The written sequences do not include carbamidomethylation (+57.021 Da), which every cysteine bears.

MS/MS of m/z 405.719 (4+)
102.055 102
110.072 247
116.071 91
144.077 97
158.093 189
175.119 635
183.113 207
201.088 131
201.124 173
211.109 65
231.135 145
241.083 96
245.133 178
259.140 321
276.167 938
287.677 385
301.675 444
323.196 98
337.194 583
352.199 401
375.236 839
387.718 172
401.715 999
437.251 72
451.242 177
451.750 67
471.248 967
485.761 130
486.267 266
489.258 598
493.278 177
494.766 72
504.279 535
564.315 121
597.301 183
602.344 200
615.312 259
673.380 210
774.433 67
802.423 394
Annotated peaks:
b6(2+) 401.72
b3-H2O 471.25
y2 276.17
y3 375.24
y1 175.12
b3 489.26
b5(2+) 337.19
y4 504.28
b4(2+) 301.68
b2 352.20
b6 802.42
y2-NH3 259.14
y4-H2O 486.27
y5-NH3 615.31
Imm-H 110.07
b5 673.38
int. VT-H2O 183.11
b4 602.34
y1-NH3 158.09
b3(2+) 245.13
int. VT 201.12
int. AE 201.09
b8-H2O(2+) 485.76
Imm-E 102.06
b8(2+) 494.77
a6 774.43
ID: HK[hydroxyisobutyryl]HIAEVSQEVTR - 90%
Modifications: hydroxyisobutyrylation on K2
Chemical formula: C69H114N22O23
Monoisotopic mass: 1618.8427 Da
Share of listed intensity explained: 84%
Cleavages seen: 10 of 12
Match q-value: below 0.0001
Source protein: Syntaxin-binding protein 1 (Stxbp1, O08599)
Location: 293-305
Species: Mus musculus

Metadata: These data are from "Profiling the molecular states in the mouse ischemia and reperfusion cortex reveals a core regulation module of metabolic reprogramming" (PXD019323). Sampled organism(s): Mus musculus. Proteins were cut into peptides with trypsin. Instrument: Q Exactive Plus (fragmentation by HCD).